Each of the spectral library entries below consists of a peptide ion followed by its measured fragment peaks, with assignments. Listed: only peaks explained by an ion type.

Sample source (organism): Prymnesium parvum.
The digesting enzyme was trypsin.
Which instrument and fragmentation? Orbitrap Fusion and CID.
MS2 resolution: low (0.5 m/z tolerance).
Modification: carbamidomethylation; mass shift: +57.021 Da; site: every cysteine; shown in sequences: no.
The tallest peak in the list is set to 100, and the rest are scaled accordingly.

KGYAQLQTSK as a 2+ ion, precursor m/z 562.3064
234.3 7 y2
317.2 8 y3-18
335.2 19 y3
388.2 14 y7^2
463.2 9 y4
530.3 20 b5-18
548.2 5 b5
553.3 100 p-18^2
704.4 6 y6
772.4 5 b7-17
775.5 11 y7
789.4 6 b7
890.5 9 b8
938.5 13 y8
959.5 5 b9-18
977.5 18 b9
995.6 68 y9
Assignment confidence: secure

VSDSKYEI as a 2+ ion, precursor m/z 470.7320
159.1 11 a2
187.2 42 b2
243.1 3 y2-18
284.1 6 b3-18
302.1 8 b3
389.3 3 b4
424.2 4 y3
461.8 63 p-18^2
517.3 3 b5
552.3 6 y4
639.3 18 y5
754.3 100 y6
809.4 49 b7
810.3 20 b7+i
823.4 6 y7-18
841.4 32 y7
842.4 18 y7+i
Assignment confidence: secure

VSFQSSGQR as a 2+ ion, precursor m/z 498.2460
158.2 3 y1-17
159.1 7 a2
175.2 11 y1
187.2 23 b2
285.3 19 y2-18
303.2 6 y2
316.2 23 b3-18
334.1 4 b3
360.2 17 y3
405.2 84 y7^2
429.2 7 y4-18
444.2 3 b4-18
447.3 18 y4
462.3 33 b4
463.2 12 b4+i
489.3 100 p-18^2
531.3 4 b5-18
534.3 66 y5
535.3 18 y5+i
549.2 5 b5
662.3 37 y6
663.3 16 y6+i
809.4 46 y7
821.3 4 b8
896.4 15 y8
897.4 7 y8+i
Assignment confidence: secure